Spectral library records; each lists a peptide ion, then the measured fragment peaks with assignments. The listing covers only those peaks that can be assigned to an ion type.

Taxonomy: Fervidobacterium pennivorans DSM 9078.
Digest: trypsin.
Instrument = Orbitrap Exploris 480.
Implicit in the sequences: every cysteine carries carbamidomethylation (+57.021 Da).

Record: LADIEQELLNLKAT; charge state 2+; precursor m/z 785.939
157.1337 39 a2+
185.1282 43 b2+
300.1549 100 b3+
319.1983 36 y3+
341.2177 16 int(LLN)
356.2274 7 int(NLK)
358.1604 7 int(DIE)
385.2463 26 a4+
413.2434 7 b4+
427.2666 11 int(NLKA)
429.1992 13 int(ADIE)
432.2827 10 y4+
500.2383 8 int(IEQE)
542.2793 8 b5+
546.3236 22 y5+
659.3992 14 y6+
772.4959 10 y7+
781.3698 6 b7-H2O+
799.3804 17 b7+
901.5362 14 y8+
912.4785 14 b8+
1012.5661 7 y9-NH3+
1029.5950 14 y9+
1140.6320 9 y10-H2O+
1158.6388 26 y10+
1386.7410 13 y12+
Match probability: 99%